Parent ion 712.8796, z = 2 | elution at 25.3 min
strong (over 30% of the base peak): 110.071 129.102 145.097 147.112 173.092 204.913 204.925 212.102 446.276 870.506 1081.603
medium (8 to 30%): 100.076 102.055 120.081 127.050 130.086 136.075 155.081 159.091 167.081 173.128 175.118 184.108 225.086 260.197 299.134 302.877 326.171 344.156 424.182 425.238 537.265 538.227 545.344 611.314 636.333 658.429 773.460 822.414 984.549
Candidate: ATGNPNPDIVWLK [99%]
Monoisotopic mass: 1423.7460 Da
Precursor mass error: -0.9 ppm
From protein: Titin (Ttn, A2ASS6)
Marked peaks:
129.102  y1-H2O
130.086  y1-NH3
145.097  a2
147.112  y1
155.081  b2-H2O
159.091  W immonium
173.092  b2
212.102  b3-H2O
260.197  y2
326.171  PDI internal
344.156  b4
424.182  b5-NH3
425.238  PDIV internal
446.276  y3
537.265  PNPDI internal
538.227  b6-NH3
545.344  y4
611.314  PDIVW internal
636.333  PNPDIV internal
658.429  y5
773.460  y6
870.506  y7
984.549  y8
1081.603  y9

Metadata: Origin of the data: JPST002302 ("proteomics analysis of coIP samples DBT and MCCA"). The sample analysed here came from Mus musculus. Peptides were generated by digestion with trypsin. The fragmentation method was HCD, and the measurements were made on Q Exactive.